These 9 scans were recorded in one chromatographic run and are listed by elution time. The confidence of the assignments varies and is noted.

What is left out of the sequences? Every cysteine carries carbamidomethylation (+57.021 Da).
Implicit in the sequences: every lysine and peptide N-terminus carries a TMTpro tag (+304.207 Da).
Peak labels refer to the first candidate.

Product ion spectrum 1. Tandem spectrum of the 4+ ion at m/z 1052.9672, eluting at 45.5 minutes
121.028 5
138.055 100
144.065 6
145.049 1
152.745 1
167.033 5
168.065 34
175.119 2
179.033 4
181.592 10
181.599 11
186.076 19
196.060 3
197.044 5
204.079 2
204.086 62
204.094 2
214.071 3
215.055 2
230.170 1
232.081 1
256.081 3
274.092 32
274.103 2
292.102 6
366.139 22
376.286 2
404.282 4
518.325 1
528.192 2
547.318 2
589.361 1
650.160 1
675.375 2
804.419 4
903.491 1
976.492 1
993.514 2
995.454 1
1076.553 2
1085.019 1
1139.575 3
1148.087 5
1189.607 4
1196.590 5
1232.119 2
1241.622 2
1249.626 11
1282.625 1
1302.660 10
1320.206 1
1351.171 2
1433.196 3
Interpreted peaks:
| m/z | ion |
|---|---|
| 175.12 | y1 +R |
| 547.32 | y5 |
| 675.38 | y6 +Q |
| 804.42 | y7 +E |
| 903.49 | y8 +V |
| 1302.66 | y12 |
| 404.28 | b1 +V |
| 518.33 | b2 +N |
| 589.36 | b3 +A |
| 993.51 | b7 |
| 976.49 | b7-NH3 |
| 376.29 | a1 |
| 138.06 | ox HexNAc fragment |
| 144.07 | ox HexNAc fragment |
| 168.07 | ox HexNAc-2H2O |
| 186.08 | ox HexNAc-H2O |
| 204.09 | ox HexNAc |
| 274.09 | ox NeuAc-H2O |
| 292.10 | ox NeuAc |
| 366.14 | ox HexHexNAc |
| 528.19 | ox Hex2HexNAc |
| 1148.09 | Y0^2+ |
| 1249.63 | Y1^2+ |
| 1351.17 | Y2^2+ |
Candidate sequences:
#1 VNASTTDPNSTVEQSALTR + an N-glycan of composition HexNAc4Hex5NeuAc1 (+1913.677 Da) (site open) - 0.90

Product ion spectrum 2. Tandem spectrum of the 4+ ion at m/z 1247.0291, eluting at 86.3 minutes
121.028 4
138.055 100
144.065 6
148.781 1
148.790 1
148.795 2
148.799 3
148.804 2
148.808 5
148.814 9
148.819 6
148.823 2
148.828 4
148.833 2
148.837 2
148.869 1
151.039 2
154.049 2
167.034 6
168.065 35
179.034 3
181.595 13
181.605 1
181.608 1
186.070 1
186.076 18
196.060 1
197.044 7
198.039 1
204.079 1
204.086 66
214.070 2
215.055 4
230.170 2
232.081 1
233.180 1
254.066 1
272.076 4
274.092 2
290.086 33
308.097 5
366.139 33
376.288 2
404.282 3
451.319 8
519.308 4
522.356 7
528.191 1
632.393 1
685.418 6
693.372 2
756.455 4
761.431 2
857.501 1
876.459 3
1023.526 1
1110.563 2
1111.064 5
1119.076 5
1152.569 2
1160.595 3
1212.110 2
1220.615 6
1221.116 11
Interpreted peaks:
| m/z | ion |
|---|---|
| 451.32 | y1 +K |
| 522.36 | y2 +A |
| 685.42 | y3 +Y |
| 756.46 | y4 +A |
| 857.50 | y5 +T |
| 404.28 | b1 +V |
| 519.31 | b2 +D |
| 632.39 | b3 +L |
| 761.43 | b4 +E |
| 876.46 | b5 +D |
| 1023.53 | b6 +F |
| 1152.57 | b7 +E |
| 376.29 | a1 |
| 138.06 | ox HexNAc fragment |
| 144.07 | ox HexNAc fragment |
| 168.07 | ox HexNAc-2H2O |
| 186.08 | ox HexNAc-H2O |
| 204.09 | ox HexNAc |
| 290.09 | ox NeuGc-H2O |
| 308.10 | ox NeuGc |
| 366.14 | ox HexHexNAc |
| 528.19 | ox Hex2HexNAc |
| 1119.08 | Y0^2+ |
| 1220.62 | Y1^2+ |
| 1221.12 | Y1^2+ M+1 |
Candidate sequences:
#1 VDLEDFEN(HexNAc5Hex5NeuGc3)NTAYAK via the M+1 peak - 0.90
Chemical formula: C190[13C]14H321N27[15N]4O110
Intensity explained: 75%

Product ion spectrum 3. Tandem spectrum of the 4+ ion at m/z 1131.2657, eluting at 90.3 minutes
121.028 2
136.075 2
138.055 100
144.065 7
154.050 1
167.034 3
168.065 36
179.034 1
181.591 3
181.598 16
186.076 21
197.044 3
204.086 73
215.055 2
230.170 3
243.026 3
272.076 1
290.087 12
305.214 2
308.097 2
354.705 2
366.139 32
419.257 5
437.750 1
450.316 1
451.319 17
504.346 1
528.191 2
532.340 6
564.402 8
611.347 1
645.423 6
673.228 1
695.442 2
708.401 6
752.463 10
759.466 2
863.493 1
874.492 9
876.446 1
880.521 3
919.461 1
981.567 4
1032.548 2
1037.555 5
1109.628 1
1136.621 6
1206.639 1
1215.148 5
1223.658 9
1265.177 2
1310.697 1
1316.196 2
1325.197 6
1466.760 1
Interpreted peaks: -
Candidate sequences: unidentified

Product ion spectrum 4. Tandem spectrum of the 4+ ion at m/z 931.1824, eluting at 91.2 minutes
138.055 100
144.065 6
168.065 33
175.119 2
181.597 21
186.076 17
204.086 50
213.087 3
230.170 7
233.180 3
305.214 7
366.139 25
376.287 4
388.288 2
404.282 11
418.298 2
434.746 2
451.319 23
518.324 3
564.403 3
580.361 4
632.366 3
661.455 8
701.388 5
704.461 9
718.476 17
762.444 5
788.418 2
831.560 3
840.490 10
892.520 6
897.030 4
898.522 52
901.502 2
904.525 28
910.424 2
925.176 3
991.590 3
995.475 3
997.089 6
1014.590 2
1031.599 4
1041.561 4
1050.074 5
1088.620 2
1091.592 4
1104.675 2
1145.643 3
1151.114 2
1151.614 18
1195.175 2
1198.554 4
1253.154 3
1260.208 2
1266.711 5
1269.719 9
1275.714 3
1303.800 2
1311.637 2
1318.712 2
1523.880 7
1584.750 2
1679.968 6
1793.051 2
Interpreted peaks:
| m/z | ion |
|---|---|
| 451.32 | y1 +K |
| 564.40 | y2 +L |
| 661.46 | y3 +P |
| 718.48 | y4 +G |
| 831.56 | y5 +I |
| 991.59 | y6 +C |
| 1104.68 | y7 +L |
| 995.48 | b6 |
| 138.06 | ox HexNAc fragment |
| 144.07 | ox HexNAc fragment |
| 168.07 | ox HexNAc-2H2O |
| 186.08 | ox HexNAc-H2O |
| 204.09 | ox HexNAc |
| 366.14 | ox HexHexNAc |
| 1050.07 | Y0^2+ |
| 1151.61 | Y1^2+ |
| 1253.15 | Y2^2+ |
| 305.21 | cleaved tag |
Candidate sequences:
#1 N(HexNAc4Hex5)STLCDLCIGPLK - 0.90
Chemical formula: C140[13C]14H259N23[15N]4O72S2
Mass error: -6.0 ppm
Intensity explained: 54%

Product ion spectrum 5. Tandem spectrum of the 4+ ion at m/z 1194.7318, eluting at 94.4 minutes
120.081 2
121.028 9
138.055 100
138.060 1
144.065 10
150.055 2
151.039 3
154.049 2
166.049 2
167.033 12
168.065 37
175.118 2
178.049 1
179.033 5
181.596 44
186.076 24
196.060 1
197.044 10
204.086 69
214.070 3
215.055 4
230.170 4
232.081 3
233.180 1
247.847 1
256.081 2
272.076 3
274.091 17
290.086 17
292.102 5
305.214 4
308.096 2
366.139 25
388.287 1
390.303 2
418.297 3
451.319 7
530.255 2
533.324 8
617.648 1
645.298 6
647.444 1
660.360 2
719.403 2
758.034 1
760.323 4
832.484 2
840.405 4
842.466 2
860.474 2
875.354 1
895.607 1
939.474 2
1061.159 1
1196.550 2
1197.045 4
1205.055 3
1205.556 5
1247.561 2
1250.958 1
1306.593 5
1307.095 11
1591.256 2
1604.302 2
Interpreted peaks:
| m/z | ion |
|---|---|
| 175.12 | y1 +R |
| 645.30 | y5 |
| 760.32 | y6 +D |
| 875.35 | y7 +D |
| 418.30 | b1 +L |
| 533.32 | b2 +D |
| 719.40 | b3 +W |
| 832.48 | b4 +L |
| 390.30 | a1 |
| 138.06 | ox HexNAc fragment |
| 144.07 | ox HexNAc fragment |
| 168.07 | ox HexNAc-2H2O |
| 186.08 | ox HexNAc-H2O |
| 204.09 | ox HexNAc |
| 274.09 | ox NeuAc-H2O |
| 292.10 | ox NeuAc |
| 366.14 | ox HexHexNAc |
| 1205.06 | Y0^2+ |
| 1306.59 | Y1^2+ |
| 305.21 | cleaved tag |
| 1205.56 | Y0^2+ M+1 |
| 1307.10 | Y1^2+ M+1 |
Candidate sequences:
#1 LDWLGNCSGLNDDSYGYR, glycosylated (about 2367 Da of glycan, composition uncertain) - 0.90

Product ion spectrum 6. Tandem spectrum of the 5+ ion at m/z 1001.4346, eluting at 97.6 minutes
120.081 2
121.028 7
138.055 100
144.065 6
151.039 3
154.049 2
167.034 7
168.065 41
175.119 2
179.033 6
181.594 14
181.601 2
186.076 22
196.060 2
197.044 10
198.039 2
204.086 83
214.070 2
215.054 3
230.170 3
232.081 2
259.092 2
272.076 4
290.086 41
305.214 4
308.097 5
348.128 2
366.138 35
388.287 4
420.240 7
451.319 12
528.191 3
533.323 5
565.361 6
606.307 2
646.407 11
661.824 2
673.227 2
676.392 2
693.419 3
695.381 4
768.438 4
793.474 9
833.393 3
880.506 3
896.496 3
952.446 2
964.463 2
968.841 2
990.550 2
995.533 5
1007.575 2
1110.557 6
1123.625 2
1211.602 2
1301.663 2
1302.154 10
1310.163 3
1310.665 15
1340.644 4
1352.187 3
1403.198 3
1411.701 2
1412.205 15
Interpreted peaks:
| m/z | ion |
|---|---|
| 451.32 | y1 +K |
| 565.36 | y2 +N |
| 693.42 | y3 +Q |
| 1007.58 | y6 +SNL |
| 420.24 | b1 +D |
| 533.32 | b2 +L |
| 646.41 | b3 +L |
| 793.47 | b4 +F |
| 880.51 | b5 +S |
| 995.53 | b6 +D |
| 1110.56 | b7 +D |
| 1211.60 | b8 +T |
| 1340.64 | b9 +E |
| 676.39 | y3-NH3 |
| 990.55 | y6-NH3 |
| 138.06 | ox HexNAc fragment |
| 144.07 | ox HexNAc fragment |
| 168.07 | ox HexNAc-2H2O |
| 186.08 | ox HexNAc-H2O |
| 204.09 | ox HexNAc |
| 290.09 | ox NeuGc-H2O |
| 308.10 | ox NeuGc |
| 366.14 | ox HexHexNAc |
| 528.19 | ox Hex2HexNAc |
| 1310.67 | Y0^2+ |
| 1412.21 | Y1^2+ |
| 120.08 | imm F |
| 305.21 | cleaved tag |
Candidate sequences:
#1 DLLFSDDTECLSNLQNK with an N-glycan of about 2383 Da, composition not settled - 0.90

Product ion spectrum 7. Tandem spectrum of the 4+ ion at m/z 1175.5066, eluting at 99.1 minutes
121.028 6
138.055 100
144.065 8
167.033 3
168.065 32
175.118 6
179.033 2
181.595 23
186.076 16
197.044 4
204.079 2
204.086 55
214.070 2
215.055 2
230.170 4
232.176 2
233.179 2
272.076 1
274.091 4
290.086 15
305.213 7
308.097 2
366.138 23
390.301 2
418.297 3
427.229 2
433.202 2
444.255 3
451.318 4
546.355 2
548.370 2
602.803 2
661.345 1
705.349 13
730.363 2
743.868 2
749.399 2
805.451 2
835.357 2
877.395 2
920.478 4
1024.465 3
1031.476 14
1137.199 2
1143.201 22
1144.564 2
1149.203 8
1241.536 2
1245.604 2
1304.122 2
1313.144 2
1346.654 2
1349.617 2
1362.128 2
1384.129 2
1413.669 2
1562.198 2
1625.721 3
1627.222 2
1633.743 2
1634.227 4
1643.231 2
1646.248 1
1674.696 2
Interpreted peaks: -
Candidate sequences: no reliable match

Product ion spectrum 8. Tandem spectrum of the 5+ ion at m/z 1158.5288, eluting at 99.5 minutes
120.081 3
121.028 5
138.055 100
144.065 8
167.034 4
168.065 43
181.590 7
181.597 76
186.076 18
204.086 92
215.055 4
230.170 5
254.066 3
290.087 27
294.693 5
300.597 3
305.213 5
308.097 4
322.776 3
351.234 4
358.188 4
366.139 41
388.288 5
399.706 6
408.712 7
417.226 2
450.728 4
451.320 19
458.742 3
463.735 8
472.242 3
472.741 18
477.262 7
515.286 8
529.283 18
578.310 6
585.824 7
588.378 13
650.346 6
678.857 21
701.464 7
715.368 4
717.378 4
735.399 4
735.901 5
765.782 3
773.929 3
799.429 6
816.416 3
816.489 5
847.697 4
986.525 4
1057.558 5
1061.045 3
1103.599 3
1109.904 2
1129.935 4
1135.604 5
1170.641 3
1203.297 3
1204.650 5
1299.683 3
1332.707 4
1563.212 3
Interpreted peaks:
| m/z | ion |
|---|---|
| 451.32 | y1 +K |
| 588.38 | y2 +H |
| 294.69 | y2^2+ |
| 701.46 | y3 +I |
| 351.23 | y3^2+ |
| 816.49 | y4 +D |
| 1103.60 | y7 +SEA |
| 1204.65 | y8 +T |
| 1332.71 | y9 +Q |
| 717.38 | y10^2+ +T |
| 773.93 | y11^2+ +L |
| 477.26 | b2 +GD |
| 578.31 | b3 +T |
| 715.37 | b4 +H |
| 358.19 | b4^2+ |
| 816.42 | b5 +T |
| 408.71 | b5^2+ |
| 472.74 | b6^2+ +Q |
| 1057.56 | b7 +I |
| 529.28 | b7^2+ |
| 1170.64 | b8 +L |
| 585.82 | b8^2+ |
| 1299.68 | b9 +E |
| 650.35 | b9^2+ |
| 678.86 | b10^2+ +G |
| 735.40 | b11^2+ +L |
| 799.43 | b12^2+ +Q |
| 986.53 | b15^2+ +FNL |
| 399.71 | b5-H2O^2+ |
| 463.74 | b6-H2O^2+ |
| 138.06 | ox HexNAc fragment |
| 144.07 | ox HexNAc fragment |
| 168.07 | ox HexNAc-2H2O |
| 186.08 | ox HexNAc-H2O |
| 204.09 | ox HexNAc |
| 366.14 | ox HexHexNAc |
| 1135.60 | Y0^3+ |
| 1203.30 | Y1^3+ |
| 120.08 | imm F |
| 305.21 | cleaved tag |
| 735.90 | b11^2+ M+1 |
Candidate sequences:
#1 GDTHTQILEGLQFNLTQTSEADIHK carrying about 2384 Da of N-glycan of unsettled composition - 0.90

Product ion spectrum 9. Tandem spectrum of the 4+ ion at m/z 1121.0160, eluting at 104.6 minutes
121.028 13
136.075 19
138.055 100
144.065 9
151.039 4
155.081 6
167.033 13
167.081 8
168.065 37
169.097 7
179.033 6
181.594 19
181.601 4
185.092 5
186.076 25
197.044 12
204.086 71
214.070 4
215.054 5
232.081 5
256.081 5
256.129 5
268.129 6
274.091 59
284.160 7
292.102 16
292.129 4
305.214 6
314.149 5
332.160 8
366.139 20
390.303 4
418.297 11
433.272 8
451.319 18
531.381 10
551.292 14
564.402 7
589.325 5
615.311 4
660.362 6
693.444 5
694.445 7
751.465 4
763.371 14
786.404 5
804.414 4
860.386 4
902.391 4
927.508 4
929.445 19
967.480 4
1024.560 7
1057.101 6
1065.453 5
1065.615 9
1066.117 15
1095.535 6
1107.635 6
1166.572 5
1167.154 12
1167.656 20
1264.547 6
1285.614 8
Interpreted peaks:
| m/z | ion |
|---|---|
| 451.32 | y1 +K |
| 564.40 | y2 +L |
| 693.44 | y3 +E |
| 418.30 | b1 +I |
| 531.38 | b2 +L |
| 694.45 | b3 +Y |
| 751.47 | b4 +G |
| 1107.64 | b7 +LEN |
| 390.30 | a1 |
| 138.06 | ox HexNAc fragment |
| 144.07 | ox HexNAc fragment |
| 168.07 | ox HexNAc-2H2O |
| 186.08 | ox HexNAc-H2O |
| 204.09 | ox HexNAc |
| 366.14 | ox HexHexNAc |
| 1065.62 | Y0^2+ |
| 1167.15 | Y1^2+ |
| 136.08 | imm Y |
| 305.21 | cleaved tag |
| 1066.12 | Y0^2+ M+1 |
| 1167.66 | Y1^2+ M+1 |
Candidate sequences:
#1 ILYGLENTTQELK plus an N-glycan near 2351 Da; its composition is open - 0.90

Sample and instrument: This one is from Mus musculus. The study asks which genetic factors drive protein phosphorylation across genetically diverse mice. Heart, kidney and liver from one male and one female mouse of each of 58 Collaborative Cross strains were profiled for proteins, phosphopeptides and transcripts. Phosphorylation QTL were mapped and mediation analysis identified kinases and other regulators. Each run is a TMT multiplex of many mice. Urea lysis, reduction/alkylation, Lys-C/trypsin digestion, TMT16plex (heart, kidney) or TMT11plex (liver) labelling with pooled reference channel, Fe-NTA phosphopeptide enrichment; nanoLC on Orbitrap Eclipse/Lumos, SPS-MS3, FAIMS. Sample conditions: strain: Collaborative Cross strains (mixed in multiplex); material: heart; treatment: fasted 6 hours; extract: Fe-NTA phosphopeptide enrichment; multiplexed samples: male and female mice of 58 Collaborative Cross strains plus pooled reference. Proteolysis was carried out with trypsin. For these spectra the fragmentation method was HCD.